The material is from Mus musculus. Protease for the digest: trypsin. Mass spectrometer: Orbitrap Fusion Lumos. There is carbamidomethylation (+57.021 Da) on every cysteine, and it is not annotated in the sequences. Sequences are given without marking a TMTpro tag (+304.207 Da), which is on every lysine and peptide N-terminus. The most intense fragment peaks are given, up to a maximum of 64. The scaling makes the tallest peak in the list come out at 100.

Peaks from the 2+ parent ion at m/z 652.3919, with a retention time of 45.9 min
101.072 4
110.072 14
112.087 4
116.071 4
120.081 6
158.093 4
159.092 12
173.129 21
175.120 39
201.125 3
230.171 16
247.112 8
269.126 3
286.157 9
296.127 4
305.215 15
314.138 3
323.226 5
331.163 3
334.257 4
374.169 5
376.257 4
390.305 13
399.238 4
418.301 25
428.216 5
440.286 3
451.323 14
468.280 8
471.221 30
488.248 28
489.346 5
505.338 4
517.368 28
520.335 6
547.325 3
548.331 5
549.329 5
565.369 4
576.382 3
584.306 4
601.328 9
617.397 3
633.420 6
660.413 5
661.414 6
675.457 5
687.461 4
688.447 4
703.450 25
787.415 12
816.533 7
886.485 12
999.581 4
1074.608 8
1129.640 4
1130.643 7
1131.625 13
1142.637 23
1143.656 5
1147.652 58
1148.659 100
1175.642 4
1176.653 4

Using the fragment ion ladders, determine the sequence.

A neutral mass of 1302.769 Da follows from the precursor at m/z 652.3919 with charge 2+.

Starting from water plus a proton (19.018), the y series reads from the C-terminus:
y1 175.120: +156.102 = R
y 488.248: +313.128 = an open gap
y 601.328: +113.080 = L/I
y 787.415: +186.087 = W
y 886.485: +99.070 = V
Between the last y ion and the whole peptide (MH+): 417.29 = L/I with the terminal +304.21

Reading from the N-terminal end, the b series starts at a proton (1.007):
b1 418.301: +417.294 = L/I with the terminal +304.21
b2 517.368: +99.067 = V
b3 703.450: +186.082 = W
b4 816.533: +113.083 = L/I

The steps fix LVWL[313.128 Da]R, where a mass stands for residues that they leave open. Mass does not tell L from I, so L stands for either.

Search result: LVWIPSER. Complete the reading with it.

- PSE: calculated 313.127, observed 313.128
The whole peptide comes to 1302.762 Da, against 1302.769 measured.

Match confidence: 0.99
Fragment annotation: y1 at 175.120, y4-NH3 at 471.221, y4 at 488.248, b2 at 517.368, b1 at 418.301, b3 at 703.450, intact tag at 305.215, a1 at 390.305, y6 at 787.415, Imm-W at 159.092, y7 at 886.485, y5 at 601.328, b4 at 816.533, a3 at 675.457, y3-NH3 at 374.169, Imm-R-NH3 at 112.087, y5-NH3 at 584.306, int PSE-H2O at 296.127, y1-NH3 at 158.093, int VWI at 399.238, int PSE at 314.138